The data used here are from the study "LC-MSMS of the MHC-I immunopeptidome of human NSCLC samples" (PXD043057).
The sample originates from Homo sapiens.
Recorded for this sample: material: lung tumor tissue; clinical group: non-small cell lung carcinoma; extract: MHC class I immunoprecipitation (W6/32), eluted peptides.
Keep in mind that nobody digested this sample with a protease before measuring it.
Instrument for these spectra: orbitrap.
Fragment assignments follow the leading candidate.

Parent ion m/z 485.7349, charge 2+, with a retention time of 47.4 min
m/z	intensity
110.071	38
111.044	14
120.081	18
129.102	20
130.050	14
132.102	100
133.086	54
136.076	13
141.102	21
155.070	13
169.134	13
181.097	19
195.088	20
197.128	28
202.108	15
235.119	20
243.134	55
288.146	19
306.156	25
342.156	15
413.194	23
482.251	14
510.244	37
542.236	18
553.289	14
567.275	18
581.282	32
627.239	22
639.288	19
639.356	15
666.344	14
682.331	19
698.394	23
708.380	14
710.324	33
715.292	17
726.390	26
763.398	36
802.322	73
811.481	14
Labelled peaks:
132.102 y1+
306.156 b3+
510.244 b5+
581.282 b6+
710.324 b7+
243.134 y2-H2O+
288.146 b3-H2O+
141.102 a2+
482.251 a5+
553.289 a6+
682.331 a7+
342.156 internal HGF
413.194 internal HGFA
639.288 internal PHGFAE
110.071 H immonium
120.081 F immonium
Proposed peptides:
1) APHGFAEEL (0.99)
Mods: none
Formula: C44H63N11O14
Theoretical neutral mass: 969.4556 Da
Intensity explained: 47%
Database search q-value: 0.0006
Source protein: Plexin-A3 (PLXNA3, P51805)
Protein positions: 528-536
Organism: Homo sapiens
Measured neutral mass: 969.455 Da